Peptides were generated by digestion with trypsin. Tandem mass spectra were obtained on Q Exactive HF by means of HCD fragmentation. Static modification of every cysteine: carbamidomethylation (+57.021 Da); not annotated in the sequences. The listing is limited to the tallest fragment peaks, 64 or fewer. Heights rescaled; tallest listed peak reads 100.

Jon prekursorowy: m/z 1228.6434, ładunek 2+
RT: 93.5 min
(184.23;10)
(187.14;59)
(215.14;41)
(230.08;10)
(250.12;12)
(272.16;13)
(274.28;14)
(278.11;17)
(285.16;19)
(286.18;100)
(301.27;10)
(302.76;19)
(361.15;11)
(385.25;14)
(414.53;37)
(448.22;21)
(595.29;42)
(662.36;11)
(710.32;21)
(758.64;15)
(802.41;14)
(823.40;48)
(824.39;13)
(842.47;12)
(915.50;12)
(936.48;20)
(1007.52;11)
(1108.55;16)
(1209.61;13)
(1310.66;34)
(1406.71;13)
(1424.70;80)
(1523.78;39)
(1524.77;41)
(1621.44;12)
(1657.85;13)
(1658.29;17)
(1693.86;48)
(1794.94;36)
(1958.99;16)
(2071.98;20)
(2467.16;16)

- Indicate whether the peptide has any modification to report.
  No modification to report.

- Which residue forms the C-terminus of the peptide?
  K, lysine.

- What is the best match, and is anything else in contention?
  * TIAVNYTGLVNTTTAILDFWDK | very strong, 99%

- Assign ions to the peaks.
  187.14 -> a(2)+, 215.14 -> b(2)+, 250.12 -> NY-CO internal, 272.16 -> TGL internal, 278.11 -> NY internal, 285.16 -> AVN internal, 286.18 -> b(3)+, 385.25 -> b(4)+, 448.22 -> y(3)+, 595.29 -> y(4)+, 662.36 -> b(6)+, 710.32 -> y(5)+, 802.41 -> b(8)-H2O+, 823.40 -> y(6)+, 915.50 -> b(9)-H2O+, 936.48 -> y(7)+, 1007.52 -> y(8)+, 1108.55 -> y(9)+, 1209.61 -> y(10)+, 1310.66 -> y(11)+, 1406.71 -> y(12)-H2O+, 1424.70 -> y(12)+, 1523.78 -> y(13)+, 1693.86 -> y(15)+, 1794.94 -> y(16)+

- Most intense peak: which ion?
  Ion b(3)+ is the peak at m/z 286.18: the first 3 residues (TIA), charge 1+.

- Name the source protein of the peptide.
  Alcohol dehydrogenase (Adh, P00334), residues 105 to 126; the same sequence is also encoded elsewhere (other genes: 1).